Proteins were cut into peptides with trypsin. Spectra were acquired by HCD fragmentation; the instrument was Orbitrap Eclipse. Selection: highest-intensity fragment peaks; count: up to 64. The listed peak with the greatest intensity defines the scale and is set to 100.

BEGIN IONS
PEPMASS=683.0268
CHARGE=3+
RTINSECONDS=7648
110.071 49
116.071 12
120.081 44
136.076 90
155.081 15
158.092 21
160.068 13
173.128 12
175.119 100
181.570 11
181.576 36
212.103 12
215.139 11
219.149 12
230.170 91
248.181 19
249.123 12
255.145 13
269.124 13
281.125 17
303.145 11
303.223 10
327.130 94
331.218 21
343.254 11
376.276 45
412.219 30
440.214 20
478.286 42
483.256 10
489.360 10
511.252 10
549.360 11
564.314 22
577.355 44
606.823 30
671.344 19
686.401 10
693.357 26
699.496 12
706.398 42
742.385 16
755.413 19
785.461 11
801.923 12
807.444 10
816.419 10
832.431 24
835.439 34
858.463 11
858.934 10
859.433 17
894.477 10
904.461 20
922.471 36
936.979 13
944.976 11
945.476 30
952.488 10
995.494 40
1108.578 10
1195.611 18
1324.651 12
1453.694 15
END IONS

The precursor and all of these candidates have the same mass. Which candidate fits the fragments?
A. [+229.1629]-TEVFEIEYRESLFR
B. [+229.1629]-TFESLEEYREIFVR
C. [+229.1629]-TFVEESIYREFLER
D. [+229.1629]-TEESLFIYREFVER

Candidate C, [+229.1629]-TFVEESIYREFLER. Matched b and y fragment ions: 9 for A, 6 for B, 14 for C and 5 for D.

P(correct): 99%
Peaks accounted for: 175.12 y1 +R, 564.31 y4 +FLE, 693.36 y5 +E, 606.82 y9++, 671.34 y10++ +E, 858.93 y13++ +FVE, 331.22 b1 +[+229.1629]-T, 478.29 b2 +F, 577.36 b3 +V, 706.40 b4 +E, 835.44 b5 +E, 922.47 b6 +S, 742.39 b10++, 936.98 b13++ +FLE, 158.09 y1-NH3, 832.43 y6-NH3, 995.49 y7-NH3, 1108.58 y8-NH3, 1195.61 y9-NH3, 1324.65 y10-NH3, 1453.69 y11-NH3, 904.46 b6-H2O, 303.22 a1, 549.36 a3, 807.44 a5, 894.48 a6, 120.08 imm F, 136.08 imm Y, 230.17 cleaved tag, 859.43 y13++ isotope